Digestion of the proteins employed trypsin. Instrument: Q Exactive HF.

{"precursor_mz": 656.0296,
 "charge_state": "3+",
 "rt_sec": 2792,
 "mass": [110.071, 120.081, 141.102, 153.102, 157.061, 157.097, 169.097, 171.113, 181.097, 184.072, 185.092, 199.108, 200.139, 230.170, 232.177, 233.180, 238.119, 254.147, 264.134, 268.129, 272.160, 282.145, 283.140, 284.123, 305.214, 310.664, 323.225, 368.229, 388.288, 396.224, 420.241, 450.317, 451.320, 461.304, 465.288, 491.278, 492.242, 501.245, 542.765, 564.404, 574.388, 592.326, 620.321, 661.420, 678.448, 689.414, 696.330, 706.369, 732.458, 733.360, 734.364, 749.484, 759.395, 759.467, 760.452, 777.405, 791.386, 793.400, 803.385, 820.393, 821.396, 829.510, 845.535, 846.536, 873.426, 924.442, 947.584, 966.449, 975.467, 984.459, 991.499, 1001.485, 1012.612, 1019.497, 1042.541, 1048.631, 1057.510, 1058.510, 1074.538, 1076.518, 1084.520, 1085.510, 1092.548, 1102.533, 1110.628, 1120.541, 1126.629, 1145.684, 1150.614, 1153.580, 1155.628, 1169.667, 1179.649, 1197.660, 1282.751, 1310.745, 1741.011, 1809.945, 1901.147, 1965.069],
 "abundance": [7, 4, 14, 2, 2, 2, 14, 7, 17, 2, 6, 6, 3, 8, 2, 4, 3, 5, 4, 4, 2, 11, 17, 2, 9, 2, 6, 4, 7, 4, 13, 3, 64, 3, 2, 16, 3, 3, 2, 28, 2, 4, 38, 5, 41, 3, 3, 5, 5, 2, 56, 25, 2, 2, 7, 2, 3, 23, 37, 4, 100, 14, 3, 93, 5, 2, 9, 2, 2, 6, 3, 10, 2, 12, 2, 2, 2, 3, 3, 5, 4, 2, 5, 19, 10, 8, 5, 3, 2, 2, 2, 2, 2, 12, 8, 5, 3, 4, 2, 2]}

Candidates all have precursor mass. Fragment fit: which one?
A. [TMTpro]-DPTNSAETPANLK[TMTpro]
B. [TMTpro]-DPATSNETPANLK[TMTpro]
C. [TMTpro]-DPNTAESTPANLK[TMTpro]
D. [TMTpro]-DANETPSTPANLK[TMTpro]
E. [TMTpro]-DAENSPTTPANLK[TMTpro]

The answer is E. Looking at matched b and y ions, we get 9 for A, 9 for B, 9 for C, 11 for D and 15 for E.

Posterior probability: 99%
Peak identities: int(PA-CO) at 141.102; int(SP-CO) at 157.097; int(PA) at 169.097; int(PT-CO) at 171.113; int(PT-H2O) at 181.097; int(SP) at 185.092; int(PT) at 199.108; int(PAN) at 283.140; whole tag at 305.214; int(PANL) at 396.224; b1 at 420.241; y1 at 451.320; y6-H2O^2 at 465.288; b2 at 491.278; y2 at 564.404; a3 at 592.326; b3 at 620.321; y3-NH3 at 661.420; y3 at 678.448; a4 at 706.369; y4-NH3 at 732.458; b4 at 734.364; y4 at 749.484; a5 at 793.400; b5-H2O at 803.385; b5 at 821.396; y5-NH3 at 829.510; y5 at 846.536; y6 at 947.584; a7 at 991.499; b7-H2O at 1001.485; b7 at 1019.497; y7 at 1048.631; a8 at 1092.548; b8-H2O at 1102.533; b8 at 1120.541; y8 at 1145.684